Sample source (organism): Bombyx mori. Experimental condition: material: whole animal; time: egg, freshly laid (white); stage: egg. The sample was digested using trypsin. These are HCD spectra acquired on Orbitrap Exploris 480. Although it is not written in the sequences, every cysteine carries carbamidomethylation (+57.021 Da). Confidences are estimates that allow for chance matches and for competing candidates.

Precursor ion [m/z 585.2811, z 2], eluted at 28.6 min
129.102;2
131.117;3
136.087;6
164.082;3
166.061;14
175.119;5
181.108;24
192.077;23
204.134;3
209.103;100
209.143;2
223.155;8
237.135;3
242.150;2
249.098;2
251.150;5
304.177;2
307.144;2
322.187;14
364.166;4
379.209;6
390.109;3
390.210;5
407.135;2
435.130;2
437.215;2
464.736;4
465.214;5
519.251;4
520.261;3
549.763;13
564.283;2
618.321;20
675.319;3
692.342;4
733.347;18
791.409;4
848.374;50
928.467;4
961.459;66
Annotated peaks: 175.119 -> y1 +R; 390.210 -> y3 +NT; 519.251 -> y4 +E; 618.321 -> y5 +V; 733.347 -> y6 +D; 848.374 -> y7 +D; 961.459 -> y8 +I; 549.763 -> y9²⁺ +H; 209.103 -> b2 +AH; 322.187 -> b3 +I; 437.215 -> b4 +D; 304.177 -> b3-H2O; 181.108 -> a2; 223.155 -> int(HI-CO); 251.150 -> int(HI)
Likeliest peptide: AHIDDVENTR (0.99)
Theoretical neutral mass: 1168.5473 Da | Error: +0.3 ppm | Intensity explained: 75% | Backbone bonds with an ion: 8 of 9 | Measured neutral mass: 1168.548 Da